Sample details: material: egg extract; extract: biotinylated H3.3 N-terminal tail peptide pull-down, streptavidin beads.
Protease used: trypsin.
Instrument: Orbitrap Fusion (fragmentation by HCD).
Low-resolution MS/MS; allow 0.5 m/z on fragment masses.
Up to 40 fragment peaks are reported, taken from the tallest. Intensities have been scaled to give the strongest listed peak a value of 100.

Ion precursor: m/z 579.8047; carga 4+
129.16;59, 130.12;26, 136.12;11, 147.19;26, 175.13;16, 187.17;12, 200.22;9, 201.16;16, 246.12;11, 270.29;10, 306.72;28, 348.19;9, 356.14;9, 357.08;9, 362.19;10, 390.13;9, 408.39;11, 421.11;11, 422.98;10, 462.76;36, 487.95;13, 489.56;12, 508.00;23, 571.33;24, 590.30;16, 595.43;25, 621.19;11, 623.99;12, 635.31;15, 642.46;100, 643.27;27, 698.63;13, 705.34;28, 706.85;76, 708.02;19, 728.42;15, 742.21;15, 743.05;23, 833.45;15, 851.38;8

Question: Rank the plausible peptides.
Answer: SRRPDAIQIMDEAKDGISSVK (prob. 0.99)

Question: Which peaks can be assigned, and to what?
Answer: 129.16: y1-H2O, 147.19: y1, 246.12: y2, 306.72: b5++, 462.76: b8++, 590.30: y6, 642.46: b11++, 705.34: y7, 706.85: b12++, 742.21: b13++, 833.45: y8

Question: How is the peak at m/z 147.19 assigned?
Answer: At m/z 147.19: y1, corresponding to the last residue (K), charge 1+.